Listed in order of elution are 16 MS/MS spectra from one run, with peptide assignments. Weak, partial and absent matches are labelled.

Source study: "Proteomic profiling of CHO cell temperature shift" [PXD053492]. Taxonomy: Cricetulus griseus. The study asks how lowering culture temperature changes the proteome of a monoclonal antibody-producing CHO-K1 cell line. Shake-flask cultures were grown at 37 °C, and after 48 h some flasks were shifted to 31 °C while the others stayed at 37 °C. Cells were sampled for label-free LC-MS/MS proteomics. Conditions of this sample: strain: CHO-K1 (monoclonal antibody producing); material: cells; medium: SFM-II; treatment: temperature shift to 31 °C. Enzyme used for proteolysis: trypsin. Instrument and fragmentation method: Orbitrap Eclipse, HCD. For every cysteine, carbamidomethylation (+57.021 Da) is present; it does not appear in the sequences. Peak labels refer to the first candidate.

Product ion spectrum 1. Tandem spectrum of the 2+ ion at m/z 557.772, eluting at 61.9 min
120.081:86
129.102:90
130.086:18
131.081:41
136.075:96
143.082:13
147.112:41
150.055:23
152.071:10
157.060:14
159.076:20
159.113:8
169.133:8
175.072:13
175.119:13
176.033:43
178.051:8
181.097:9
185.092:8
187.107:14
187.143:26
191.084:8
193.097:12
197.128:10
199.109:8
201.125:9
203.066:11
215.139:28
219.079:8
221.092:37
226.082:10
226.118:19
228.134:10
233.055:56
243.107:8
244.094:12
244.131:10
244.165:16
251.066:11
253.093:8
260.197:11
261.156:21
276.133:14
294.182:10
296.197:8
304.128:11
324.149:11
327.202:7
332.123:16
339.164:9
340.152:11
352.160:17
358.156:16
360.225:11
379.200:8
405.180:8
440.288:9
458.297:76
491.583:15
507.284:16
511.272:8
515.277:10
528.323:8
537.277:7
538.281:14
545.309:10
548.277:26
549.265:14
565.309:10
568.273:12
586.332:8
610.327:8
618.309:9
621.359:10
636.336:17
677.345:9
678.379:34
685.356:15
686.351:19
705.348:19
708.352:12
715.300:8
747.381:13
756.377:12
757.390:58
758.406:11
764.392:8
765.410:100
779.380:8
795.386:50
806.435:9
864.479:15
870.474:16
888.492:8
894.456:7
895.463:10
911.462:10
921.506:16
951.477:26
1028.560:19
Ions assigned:
147.11: y1 +K
260.20: y2 +L
458.30: y4 +PT
621.36: y5 +Y
678.38: y6 +G
765.41: y7 +S
894.46: y8 +E
951.48: y9 +G
221.09: b2 +YG
129.10: y1-H2O
130.09: y1-NH3
440.29: y4-H2O
332.12: b3-H2O
193.10: a2
549.27: prec-NH3++
136.08: Y immonium
Peptide call: YGESGYPTLK [75%]

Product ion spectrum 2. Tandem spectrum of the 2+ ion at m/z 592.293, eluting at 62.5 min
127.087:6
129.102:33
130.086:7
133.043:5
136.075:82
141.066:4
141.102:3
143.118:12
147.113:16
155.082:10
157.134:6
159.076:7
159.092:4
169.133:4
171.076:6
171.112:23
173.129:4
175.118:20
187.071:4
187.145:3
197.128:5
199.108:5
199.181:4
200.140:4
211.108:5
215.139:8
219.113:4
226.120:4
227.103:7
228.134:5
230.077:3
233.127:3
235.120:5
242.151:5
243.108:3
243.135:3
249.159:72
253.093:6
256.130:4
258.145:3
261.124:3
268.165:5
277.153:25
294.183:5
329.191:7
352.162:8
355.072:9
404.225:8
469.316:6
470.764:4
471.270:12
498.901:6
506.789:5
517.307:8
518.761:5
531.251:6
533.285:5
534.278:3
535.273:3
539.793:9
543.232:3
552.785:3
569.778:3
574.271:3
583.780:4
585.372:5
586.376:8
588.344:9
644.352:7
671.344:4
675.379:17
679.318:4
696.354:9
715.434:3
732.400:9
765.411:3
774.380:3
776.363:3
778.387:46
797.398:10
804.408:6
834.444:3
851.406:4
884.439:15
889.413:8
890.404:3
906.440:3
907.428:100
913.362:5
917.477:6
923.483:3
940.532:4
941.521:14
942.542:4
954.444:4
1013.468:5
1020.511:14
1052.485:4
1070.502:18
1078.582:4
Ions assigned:
147.11: y1 +K
294.18: y2 +F
696.35: y6
797.40: y7 +T
884.44: y8 +S
1013.47: y9 +E
1070.50: y10 +G
171.11: b2 +LG
890.40: b9
129.10: y1-H2O
130.09: y1-NH3
277.15: y2-NH3
679.32: y6-NH3
1052.49: y10-H2O
143.12: a2
583.78: prec-NH3++
Peptide call: LGESTSSDLFK [99%]
Modified residues: none; Matched intensity: 20%; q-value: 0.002

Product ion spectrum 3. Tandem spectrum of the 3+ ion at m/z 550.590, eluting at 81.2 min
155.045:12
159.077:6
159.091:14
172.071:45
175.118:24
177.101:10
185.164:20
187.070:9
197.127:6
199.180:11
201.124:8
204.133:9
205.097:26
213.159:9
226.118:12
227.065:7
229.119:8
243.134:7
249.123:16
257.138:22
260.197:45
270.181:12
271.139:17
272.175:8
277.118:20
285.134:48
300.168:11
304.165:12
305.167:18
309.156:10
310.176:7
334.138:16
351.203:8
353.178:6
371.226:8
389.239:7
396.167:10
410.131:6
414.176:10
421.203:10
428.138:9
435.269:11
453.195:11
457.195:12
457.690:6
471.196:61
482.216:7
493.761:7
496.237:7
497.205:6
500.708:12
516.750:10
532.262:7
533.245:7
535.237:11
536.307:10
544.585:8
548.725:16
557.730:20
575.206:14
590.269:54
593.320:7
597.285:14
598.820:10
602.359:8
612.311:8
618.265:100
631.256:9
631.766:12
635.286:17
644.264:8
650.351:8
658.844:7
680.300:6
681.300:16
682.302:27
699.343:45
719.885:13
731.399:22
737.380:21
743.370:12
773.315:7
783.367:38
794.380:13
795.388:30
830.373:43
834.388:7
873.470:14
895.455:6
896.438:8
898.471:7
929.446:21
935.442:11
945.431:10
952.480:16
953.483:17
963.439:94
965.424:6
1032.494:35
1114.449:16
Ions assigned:
260.20: y2 +LK
389.24: y3 +E
536.31: y4 +F
650.35: y5 +N
737.38: y6 +S
834.39: y7 +D[-18.0106]
935.44: y8 +T
1032.49: y9 +P
516.75: y9++
285.13: b2 +HF
414.18: b3 +E
471.20: b4 +G
618.27: b5 +F
457.20: b8++ +PTD[-18.0106]
500.71: b9++ +S
1114.45: b10 +N
557.73: b10++
631.26: b11++ +F
371.23: y3-H2O
396.17: b3-H2O
548.73: b10-H2O++
257.14: a2
590.27: a5
544.59: prec-H2O+++
334.14: int(FEG)
644.26: int(PTD[-18.0106]SNF)
Peptide call: HFEGFPTD[-18.0106]SNFELK [50%]; alternatively HFEGFPT[-18.0106]DSNFELK [40%]

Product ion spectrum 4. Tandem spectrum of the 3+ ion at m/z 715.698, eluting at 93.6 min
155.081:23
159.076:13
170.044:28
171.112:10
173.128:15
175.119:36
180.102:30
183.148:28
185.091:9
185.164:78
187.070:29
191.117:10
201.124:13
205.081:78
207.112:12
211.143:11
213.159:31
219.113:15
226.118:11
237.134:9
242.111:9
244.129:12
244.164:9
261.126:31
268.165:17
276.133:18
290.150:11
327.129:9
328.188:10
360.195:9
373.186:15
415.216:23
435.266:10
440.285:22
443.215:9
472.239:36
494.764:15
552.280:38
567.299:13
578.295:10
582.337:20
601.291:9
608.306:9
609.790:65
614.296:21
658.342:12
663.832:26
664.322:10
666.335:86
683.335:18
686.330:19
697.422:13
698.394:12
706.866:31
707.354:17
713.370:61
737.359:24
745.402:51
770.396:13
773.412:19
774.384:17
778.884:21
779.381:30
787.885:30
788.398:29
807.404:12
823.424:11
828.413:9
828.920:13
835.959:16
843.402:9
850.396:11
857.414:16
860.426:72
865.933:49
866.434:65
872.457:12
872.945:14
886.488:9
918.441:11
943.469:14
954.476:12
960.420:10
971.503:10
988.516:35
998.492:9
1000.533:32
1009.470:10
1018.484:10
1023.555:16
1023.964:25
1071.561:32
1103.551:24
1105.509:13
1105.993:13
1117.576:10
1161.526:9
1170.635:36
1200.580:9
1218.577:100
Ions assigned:
205.08: y2 +GE
415.22: y4 +PL
472.24: y5 +G
614.30: b5
713.37: b6 +V
954.48: b9 +PGS
663.83: b12++ +PFQ
737.36: b13++ +F
787.89: b14++ +T
865.93: b16++ +VG
187.07: y2-H2O
778.88: b14-H2O++
779.38: b14-NH3++
828.41: b15-H2O++
857.41: b16-NH3++
242.11: int(PGS)
268.17: int(GPL)
373.19: int(PFQ)
828.92: b15-H2O++ isotope
866.43: b16++ isotope
Peptide call: YKGQHVPGSPFQFTVGPLGE [90%]
Modified residues: none; Matched intensity: 26%; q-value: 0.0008

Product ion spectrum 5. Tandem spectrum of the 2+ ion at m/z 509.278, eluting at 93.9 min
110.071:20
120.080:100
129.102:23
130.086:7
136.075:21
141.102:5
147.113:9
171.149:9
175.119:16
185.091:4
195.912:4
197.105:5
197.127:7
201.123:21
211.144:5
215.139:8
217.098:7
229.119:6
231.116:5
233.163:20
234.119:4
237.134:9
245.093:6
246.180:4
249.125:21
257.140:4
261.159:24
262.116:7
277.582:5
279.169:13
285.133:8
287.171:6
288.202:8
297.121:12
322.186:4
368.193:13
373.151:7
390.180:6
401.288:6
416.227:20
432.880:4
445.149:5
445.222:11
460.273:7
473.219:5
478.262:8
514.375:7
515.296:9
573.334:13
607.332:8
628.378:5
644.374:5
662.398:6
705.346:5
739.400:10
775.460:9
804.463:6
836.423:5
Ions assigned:
279.17: y2 +FL
416.23: y3 +H
515.30: y4 +V
628.38: y5 +L
262.12: b2 +FN
390.18: b3 +Q
261.16: y2-H2O
245.09: b2-NH3
373.15: b3-NH3
234.12: a2
110.07: H immonium
120.08: F immonium
Peptide call: FNQLVHFL [80%]

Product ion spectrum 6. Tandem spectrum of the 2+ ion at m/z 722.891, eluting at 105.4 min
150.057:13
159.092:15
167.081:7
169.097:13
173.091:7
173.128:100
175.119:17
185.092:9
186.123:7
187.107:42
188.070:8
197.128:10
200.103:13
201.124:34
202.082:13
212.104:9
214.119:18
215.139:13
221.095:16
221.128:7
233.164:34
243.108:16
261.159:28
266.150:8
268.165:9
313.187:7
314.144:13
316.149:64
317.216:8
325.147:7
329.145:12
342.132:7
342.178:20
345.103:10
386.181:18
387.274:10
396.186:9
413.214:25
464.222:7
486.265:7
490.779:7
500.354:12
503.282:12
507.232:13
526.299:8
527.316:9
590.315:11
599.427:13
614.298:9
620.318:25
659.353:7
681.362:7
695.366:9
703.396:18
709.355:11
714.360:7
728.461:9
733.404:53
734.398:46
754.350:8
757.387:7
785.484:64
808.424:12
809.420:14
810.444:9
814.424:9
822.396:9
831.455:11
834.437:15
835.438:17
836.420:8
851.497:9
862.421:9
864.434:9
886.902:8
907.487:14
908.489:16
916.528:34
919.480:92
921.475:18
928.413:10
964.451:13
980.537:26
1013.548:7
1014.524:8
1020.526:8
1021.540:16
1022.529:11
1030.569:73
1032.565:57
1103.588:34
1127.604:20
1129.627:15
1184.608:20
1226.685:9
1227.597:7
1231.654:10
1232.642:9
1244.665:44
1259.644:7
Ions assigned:
175.12: y1 +R
387.27: y3 +LV
500.35: y4 +L
599.43: y5 +V
728.46: y6 +E
785.48: y7 +G
916.53: y8 +M
1030.57: y9 +N
1129.63: y10 +V
1244.67: y11 +D
201.12: b2 +SI
316.15: b3 +D
1013.55: y9-NH3
928.41: b9-NH3
173.13: a2
329.15: int(DVN)
Peptide call: SIDVNMGEVLLVR [99%]
Modified residues: none; Matched intensity: 29%; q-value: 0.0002

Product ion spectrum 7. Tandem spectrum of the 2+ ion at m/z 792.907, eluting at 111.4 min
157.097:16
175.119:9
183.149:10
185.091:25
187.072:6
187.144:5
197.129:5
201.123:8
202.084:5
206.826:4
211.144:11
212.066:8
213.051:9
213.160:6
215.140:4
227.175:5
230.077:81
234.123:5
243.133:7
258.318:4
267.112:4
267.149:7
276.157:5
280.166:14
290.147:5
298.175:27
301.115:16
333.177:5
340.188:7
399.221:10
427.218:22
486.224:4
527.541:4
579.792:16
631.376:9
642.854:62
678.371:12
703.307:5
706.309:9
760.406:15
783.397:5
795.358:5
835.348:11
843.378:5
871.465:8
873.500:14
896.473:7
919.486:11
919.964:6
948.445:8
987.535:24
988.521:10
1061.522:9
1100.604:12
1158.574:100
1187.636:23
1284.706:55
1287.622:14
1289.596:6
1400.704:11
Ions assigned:
276.16: y2 +EK
631.38: y5 +ELI
760.41: y6 +E
873.50: y7 +I
987.54: y8 +N
1100.60: y9 +L
1187.64: y10 +S
1284.71: y11 +P
642.85: y11++
678.37: y12++ +A
230.08: b2 +DN
301.12: b3 +A
212.07: b2-H2O
213.05: b2-NH3
202.08: a2
157.10: int(PS-CO)
185.09: int(PS)
201.12: int(SL)
215.14: int(IE-CO)
227.18: int(LI)
243.13: int(IE)
280.17: int(PSL-H2O)
298.18: int(PSL)
Peptide call: DNAPSLNIEELIEK [99%]
Modified residues: none; Matched intensity: 54%; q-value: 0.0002

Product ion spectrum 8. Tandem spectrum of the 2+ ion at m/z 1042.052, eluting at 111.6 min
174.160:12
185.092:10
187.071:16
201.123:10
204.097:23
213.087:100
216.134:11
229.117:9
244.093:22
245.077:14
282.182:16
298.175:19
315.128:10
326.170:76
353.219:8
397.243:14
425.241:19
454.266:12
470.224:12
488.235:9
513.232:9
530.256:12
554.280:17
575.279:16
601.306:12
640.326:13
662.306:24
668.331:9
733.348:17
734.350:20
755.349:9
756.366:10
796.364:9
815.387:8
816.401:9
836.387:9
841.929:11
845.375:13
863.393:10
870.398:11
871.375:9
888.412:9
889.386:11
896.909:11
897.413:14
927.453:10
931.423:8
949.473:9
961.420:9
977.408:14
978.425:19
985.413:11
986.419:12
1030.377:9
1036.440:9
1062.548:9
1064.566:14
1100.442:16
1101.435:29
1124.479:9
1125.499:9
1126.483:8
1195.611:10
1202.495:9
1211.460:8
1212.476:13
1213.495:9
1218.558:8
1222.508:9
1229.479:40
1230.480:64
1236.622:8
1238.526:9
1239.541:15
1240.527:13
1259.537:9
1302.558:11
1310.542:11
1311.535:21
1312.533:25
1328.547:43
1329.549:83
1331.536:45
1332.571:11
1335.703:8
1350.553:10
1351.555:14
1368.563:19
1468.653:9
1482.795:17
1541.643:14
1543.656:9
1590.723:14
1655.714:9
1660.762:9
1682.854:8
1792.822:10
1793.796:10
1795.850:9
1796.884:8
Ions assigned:
1064.57: y11
1335.70: y14 +VTA
1482.80: y15 +F
201.12: b2 +IS
488.24: b5 +GET
1682.85: b17
841.93: b17++
470.22: b5-H2O
Peptide call: ISGETIFVTAPHEATAGIIGV [60%]

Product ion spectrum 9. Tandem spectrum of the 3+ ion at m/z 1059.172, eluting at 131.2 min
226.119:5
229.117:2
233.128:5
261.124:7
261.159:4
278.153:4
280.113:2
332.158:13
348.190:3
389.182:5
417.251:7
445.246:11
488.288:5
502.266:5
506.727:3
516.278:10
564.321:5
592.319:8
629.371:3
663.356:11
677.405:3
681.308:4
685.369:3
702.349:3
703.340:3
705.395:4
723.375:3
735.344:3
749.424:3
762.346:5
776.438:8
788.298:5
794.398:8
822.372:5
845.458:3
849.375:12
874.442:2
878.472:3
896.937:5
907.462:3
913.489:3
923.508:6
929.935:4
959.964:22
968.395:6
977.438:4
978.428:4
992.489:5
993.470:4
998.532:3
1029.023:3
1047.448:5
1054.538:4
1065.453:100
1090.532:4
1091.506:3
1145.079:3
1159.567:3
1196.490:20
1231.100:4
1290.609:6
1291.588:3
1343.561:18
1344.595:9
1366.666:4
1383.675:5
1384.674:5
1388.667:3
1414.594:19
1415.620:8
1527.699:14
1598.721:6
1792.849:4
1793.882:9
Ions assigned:
762.35: y6
849.38: y7 +S
977.44: y8 +Q
1090.53: y9 +L
1290.61: y11 +AE
702.35: y12++ +L
1792.85: y15 +PQ[+0.9840]Y
896.94: y15++
1383.68: b14
1384.67: b14 isotope
Peptide call: EPGEAGSAVETELIPQ[+0.9840]YLAELQSPEEMTR [60%]; alternatively EPGEAGSAVETELIPQYLAELQSPEEMTR picked at isotope +1 [15%]

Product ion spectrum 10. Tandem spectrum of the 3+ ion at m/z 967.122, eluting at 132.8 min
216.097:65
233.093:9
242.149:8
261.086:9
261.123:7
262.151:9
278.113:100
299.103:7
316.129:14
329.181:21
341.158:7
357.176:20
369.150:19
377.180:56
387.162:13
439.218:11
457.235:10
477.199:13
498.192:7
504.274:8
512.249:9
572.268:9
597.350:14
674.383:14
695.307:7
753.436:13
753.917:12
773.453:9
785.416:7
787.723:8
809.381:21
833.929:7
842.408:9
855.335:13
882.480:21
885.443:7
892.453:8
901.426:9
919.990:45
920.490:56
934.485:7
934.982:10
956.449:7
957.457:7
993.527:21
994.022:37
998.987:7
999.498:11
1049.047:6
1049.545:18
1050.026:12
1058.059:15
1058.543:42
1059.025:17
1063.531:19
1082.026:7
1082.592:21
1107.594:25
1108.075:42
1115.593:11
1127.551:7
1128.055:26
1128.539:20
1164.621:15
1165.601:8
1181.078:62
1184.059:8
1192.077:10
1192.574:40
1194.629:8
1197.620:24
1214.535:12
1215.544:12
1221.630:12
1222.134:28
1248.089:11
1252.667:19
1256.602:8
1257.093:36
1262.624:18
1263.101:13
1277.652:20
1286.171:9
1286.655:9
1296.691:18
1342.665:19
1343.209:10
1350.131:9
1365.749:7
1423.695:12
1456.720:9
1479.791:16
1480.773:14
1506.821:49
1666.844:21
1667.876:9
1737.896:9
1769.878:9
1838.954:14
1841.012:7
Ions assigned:
439.22: y3 +YEK
809.38: y6 +PSW
956.45: y7 +F
1214.54: y9 +EE
934.49: y15++
998.99: y16++ +E
1127.55: y18++ +EQ
1192.08: y19++ +E
1256.60: y20++ +E
387.16: b3 +EAW
695.31: y5-NH3
1248.09: y20-NH3++
369.15: b3-H2O
498.19: b4-H2O
1128.54: b19-H2O++
934.98: y15++ isotope
957.46: y7 isotope
1128.06: y18++ isotope
1192.57: y19++ isotope
1215.54: y9 isotope
1257.09: y20++ isotope
Peptide call: EAWEEEQEVAELLKEEFPSWYEK picked at isotope +1 [55%]; alternatively EAWEEEQ[+0.9840]EVAELLKEEFPSWYEK [20%]

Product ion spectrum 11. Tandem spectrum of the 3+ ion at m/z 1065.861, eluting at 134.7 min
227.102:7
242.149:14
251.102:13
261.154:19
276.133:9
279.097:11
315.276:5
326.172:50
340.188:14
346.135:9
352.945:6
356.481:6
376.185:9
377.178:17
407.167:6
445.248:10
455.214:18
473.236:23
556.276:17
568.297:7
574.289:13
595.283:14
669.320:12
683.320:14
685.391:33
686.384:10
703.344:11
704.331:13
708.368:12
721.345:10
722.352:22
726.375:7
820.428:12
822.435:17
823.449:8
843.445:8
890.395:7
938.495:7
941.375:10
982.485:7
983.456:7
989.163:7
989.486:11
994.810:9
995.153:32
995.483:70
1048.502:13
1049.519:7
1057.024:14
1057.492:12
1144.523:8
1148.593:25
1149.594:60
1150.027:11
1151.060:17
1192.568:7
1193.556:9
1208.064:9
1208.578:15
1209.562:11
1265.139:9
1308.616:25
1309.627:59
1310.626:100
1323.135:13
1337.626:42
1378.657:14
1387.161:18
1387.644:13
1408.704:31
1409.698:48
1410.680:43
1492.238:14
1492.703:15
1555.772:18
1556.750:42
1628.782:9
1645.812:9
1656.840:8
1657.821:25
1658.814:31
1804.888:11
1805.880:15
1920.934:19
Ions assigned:
261.15: y2 +NK
376.19: y3 +D
685.39: y6 +PVI
1337.63: y12
669.32: y12++
1151.06: y20++
1208.58: y21++ +D
1387.16: y24++ +EDL
1492.24: y26++ +PL
995.15: y26+++
1410.68: b25++
1378.66: y24-NH3++
995.48: y26+++ isotope
Peptide call: VLPLEDLDGFQ[+0.9840]ELFQIPDHSTDPVIDNK [45%]; alternatively VLPLEDLDGFQELFQ[+0.9840]IPDHSTDPVIDNK [40%]

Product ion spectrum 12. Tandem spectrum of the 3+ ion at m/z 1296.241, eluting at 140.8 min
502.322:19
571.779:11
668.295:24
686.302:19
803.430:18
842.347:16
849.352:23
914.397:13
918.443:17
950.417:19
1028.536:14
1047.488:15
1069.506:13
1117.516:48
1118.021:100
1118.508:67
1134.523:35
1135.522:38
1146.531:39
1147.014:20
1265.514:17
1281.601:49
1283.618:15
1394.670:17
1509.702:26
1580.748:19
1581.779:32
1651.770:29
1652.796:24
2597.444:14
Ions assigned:
502.32: y4
803.43: y6 +WD
918.44: y7 +D
1047.49: y8 +E
1134.52: y9 +S
1281.60: y10 +F
1394.67: y11 +L
1509.70: y12 +D
1580.75: y13 +A
1651.77: y14 +A
1117.52: y19++
686.30: b6
849.35: b7 +Y
950.42: b8 +T
1265.51: b10 +WE
668.30: b6-H2O
1118.02: y19++ isotope
1135.52: y9 isotope
Peptide call: EANEELYTWELSEGPPMEQAADLFSEDWDLELK picked at isotope +2 [50%]; alternatively EANEELYTWELSEGPPMEQ[+0.9840]AADLFSEDWDLELK picked at isotope +1 [40%]

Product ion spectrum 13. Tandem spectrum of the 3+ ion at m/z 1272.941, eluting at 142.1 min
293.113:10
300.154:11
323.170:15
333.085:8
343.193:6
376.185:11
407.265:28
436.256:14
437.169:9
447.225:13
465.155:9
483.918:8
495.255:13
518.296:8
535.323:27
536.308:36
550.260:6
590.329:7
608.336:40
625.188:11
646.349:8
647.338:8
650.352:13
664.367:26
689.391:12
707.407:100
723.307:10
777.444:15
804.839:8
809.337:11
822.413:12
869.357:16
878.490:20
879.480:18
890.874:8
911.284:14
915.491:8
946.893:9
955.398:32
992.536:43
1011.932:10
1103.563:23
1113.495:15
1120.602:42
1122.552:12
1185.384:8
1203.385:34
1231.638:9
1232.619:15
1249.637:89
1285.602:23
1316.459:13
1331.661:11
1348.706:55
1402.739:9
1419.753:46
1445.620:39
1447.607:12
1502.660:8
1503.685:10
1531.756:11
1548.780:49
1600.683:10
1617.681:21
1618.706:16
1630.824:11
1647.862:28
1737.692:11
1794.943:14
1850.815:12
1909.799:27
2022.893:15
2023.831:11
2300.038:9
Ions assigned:
407.27: y3 +FLK
536.31: y4 +E
664.37: y5 +Q
777.44: y6 +L
878.49: y7 +T
992.54: y8 +N
1120.60: y9 +Q
1249.64: y10 +E
1348.71: y11 +V
1419.75: y12 +A
1548.78: y13 +E
1647.86: y14 +V
1794.94: y15 +F
495.26: b5
608.34: b6 +I
707.41: b7 +V
1122.55: b11
1285.60: b12 +Y
1445.62: b13 +C
1502.66: b14 +G
1617.68: b15 +D
1909.80: b17 +YE
2022.89: b18 +L
518.30: y4-H2O
646.35: y5-H2O
647.34: y5-NH3
1103.56: y9-NH3
1231.64: y10-H2O
1232.62: y10-NH3
1331.66: y11-NH3
1402.74: y12-NH3
1531.76: y13-NH3
1630.82: y14-NH3
590.33: b6-H2O
689.39: b7-H2O
1600.68: b15-NH3
293.11: int(YE)
300.15: int(VEA)
323.17: int(PPQ)
333.09: int(CGD)
376.19: int(FVE)
436.26: int(PPQI)
447.23: int(FVEA)
535.32: int(PPQIV)
650.35: int(PPQIVN[+0.9840])
Peptide call: ATPPQIVN[+0.9840]GDQYCGDYELFVEAVEQNTLQEFLK [85%]; alternatively ATPPQIVNGDQ[+0.9840]YCGDYELFVEAVEQNTLQEFLK [10%]
Modified residues: deamidation on N8; Matched intensity: 75%

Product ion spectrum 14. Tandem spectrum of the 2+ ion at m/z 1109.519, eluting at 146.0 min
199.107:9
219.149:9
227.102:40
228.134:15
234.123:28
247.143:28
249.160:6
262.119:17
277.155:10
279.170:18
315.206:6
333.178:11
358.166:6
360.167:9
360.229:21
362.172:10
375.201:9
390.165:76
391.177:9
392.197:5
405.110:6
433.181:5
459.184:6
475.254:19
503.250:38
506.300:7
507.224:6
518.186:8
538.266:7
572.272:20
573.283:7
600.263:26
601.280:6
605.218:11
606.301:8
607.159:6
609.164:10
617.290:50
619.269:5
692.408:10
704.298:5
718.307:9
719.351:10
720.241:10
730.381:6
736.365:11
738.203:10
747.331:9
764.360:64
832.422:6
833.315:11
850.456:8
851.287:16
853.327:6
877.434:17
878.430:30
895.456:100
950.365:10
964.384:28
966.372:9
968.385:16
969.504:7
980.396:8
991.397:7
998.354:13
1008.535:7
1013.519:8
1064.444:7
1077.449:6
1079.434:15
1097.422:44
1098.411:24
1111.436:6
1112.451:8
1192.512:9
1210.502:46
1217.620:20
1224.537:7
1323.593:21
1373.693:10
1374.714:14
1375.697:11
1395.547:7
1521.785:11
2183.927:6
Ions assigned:
279.17: y2 +FI
506.30: y4 +LN
895.46: y7 +PEY
1008.54: y8 +I
247.14: b2 +VF
360.23: b3 +I
606.30: b5 +MD
968.39: b8 +SCD
1097.42: b9 +E
1210.50: b10 +L
1323.59: b11 +I
375.20: y3-H2O
877.43: y7-H2O
878.43: y7-NH3
950.37: b8-H2O
1079.43: b9-H2O
1192.51: b10-H2O
219.15: a2
390.17: int(PEY)
405.11: int(CDE)
503.25: int(IPEY)
507.22: int(FIMD)
538.27: int(YLNF)
617.29: int(PEYLN)
764.36: int(PEYLNF)
Peptide call: VFIMDSCDELIPEYLNFI [98%]
Modified residues: only the fixed ones; Matched intensity: 51%; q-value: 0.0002

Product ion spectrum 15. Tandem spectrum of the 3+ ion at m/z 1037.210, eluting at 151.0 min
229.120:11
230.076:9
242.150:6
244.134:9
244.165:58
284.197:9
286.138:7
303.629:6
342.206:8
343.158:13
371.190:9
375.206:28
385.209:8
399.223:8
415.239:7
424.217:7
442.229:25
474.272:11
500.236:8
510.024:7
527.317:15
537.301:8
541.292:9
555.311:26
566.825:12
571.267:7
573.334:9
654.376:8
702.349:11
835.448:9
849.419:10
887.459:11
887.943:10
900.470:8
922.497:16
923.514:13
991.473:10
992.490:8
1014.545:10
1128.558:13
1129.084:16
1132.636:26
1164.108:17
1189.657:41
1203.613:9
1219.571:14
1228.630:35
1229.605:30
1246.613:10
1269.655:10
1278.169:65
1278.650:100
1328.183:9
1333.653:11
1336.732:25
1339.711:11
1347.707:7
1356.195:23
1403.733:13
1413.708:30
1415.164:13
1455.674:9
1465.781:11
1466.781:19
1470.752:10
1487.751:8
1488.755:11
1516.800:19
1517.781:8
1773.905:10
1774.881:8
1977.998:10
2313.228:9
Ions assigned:
244.17: y2 +PK
375.21: y3 +M
474.27: y4 +V
573.33: y5 +V
922.50: y8 +SYV
1132.64: y10 +PI
566.83: y10++
1189.66: y11 +G
1336.73: y12 +F
1465.78: y13 +E
1164.11: y21++
1228.63: y22++ +E
1278.17: y23++ +V
1356.20: y25++ +GV
1413.71: y26++ +D
284.20: b3 +GLI
399.22: b4 +D
555.31: b6 +GV
654.38: b7 +V
991.47: b10 +EAD[+21.9819]
1203.61: b12 +LV
1516.80: b15 +EAL
1773.91: b17 +QE
1978.00: b19 +FG
1269.66: y23-NH3++
1347.71: y25-NH3++
1517.78: y28-H2O++
537.30: b6-H2O
527.32: a6
229.12: int(ID)
242.15: int(LQ)
286.14: int(IDG)
371.19: int(LQE)
385.21: int(IDGV)
442.23: int(EALQ)
1466.78: y13 isotope
Peptide call: GLIDGVVEADLVEALQEFGPISYVVVMPK, carrying a sodium ion in place of a proton (+21.982 Da) at an undetermined site [90%]

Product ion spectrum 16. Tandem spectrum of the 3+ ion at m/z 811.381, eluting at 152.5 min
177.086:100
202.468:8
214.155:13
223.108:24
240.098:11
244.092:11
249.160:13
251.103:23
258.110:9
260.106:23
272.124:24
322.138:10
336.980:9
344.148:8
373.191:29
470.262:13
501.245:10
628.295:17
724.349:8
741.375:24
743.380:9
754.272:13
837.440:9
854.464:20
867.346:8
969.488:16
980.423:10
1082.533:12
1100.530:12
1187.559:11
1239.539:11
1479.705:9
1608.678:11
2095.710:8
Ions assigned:
177.09: y2 +SA
1082.53: y9
272.12: b3 +GVD
628.30: b6 +LDQ
741.38: b7 +L
854.46: b8 +L
969.49: b9 +D
1100.53: b10 +M
1187.56: b11 +S
322.14: y3-H2O
724.35: b7-NH3
837.44: b8-NH3
223.11: int(SY-CO)
240.10: int(EQ-H2O)
244.09: int(DQ)
251.10: int(SY)
258.11: int(EQ)
260.11: int(MQ)
344.15: int(DLD)
373.19: int(QLM)
470.26: int(LDQL)
501.25: int(QLMQ)
Peptide call: GVDLDQLLDMSYEQLMQLYSA [90%]
Modified residues: none; Matched intensity: 78%; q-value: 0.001